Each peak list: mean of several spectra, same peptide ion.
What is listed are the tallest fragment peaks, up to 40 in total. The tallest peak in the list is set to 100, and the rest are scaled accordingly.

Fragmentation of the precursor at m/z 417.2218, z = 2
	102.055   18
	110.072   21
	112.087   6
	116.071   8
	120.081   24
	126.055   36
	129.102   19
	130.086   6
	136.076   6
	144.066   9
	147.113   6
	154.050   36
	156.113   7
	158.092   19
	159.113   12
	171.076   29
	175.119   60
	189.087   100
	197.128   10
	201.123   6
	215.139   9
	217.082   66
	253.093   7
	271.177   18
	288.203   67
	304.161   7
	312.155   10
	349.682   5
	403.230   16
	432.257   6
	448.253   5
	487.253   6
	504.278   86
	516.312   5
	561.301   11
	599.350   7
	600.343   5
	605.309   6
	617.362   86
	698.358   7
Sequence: SEITDLR
P(correct): 99%
Other contenders: none
Intensity explained: 67%
Cleavages seen: 5 of 6
Order not fixed by the main ion series: S1-E2
Peak annotations: E immonium at 102.055; R-NH3 immonium at 112.087; y(1)-NH3 at 158.092; y(1) at 175.119; a(2) at 189.087; internal IT-H2O at 197.128; internal IT at 215.139; b(2) at 217.082; y(2)-NH3 at 271.177; y(2) at 288.203; b(3)-H2O at 312.155; y(3) at 403.230; y(4)-NH3 at 487.253; y(4) at 504.278; y(5)-H2O at 599.350; y(5)-H2O isotope at 600.343; y(5) at 617.362

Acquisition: The sample comes from Escherichia coli. The fragments were produced by HCD.